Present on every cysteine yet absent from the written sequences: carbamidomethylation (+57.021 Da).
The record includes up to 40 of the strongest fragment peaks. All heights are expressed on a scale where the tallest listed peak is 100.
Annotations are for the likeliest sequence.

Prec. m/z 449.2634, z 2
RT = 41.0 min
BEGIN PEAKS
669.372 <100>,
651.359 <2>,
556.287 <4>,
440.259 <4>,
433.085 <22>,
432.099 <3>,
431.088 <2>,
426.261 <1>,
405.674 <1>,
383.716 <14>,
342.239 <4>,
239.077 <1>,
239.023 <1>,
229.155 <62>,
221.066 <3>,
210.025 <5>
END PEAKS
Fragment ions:
mz,ion
229.155,y2
342.239,y3
383.716,b7++
440.259,prec-H2O++
556.287,b5
651.359,b6-H2O
669.372,b6
Possible peptides:
* SHAFLLPL	65%
Observed mass: 896.512 Da

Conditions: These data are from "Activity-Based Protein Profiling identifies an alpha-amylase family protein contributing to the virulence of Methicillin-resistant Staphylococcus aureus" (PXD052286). Organism(s): Staphylococcus aureus. Sample details: strain: USA300 JE2; material: cells; medium: tryptic soy agar with 100 mM MgCl2; time: 24 h growth; extract: streptavidin enrichment of probe-labelled proteins. Protein cleavage by trypsin. Data were collected with CID fragmentation on LTQ Orbitrap.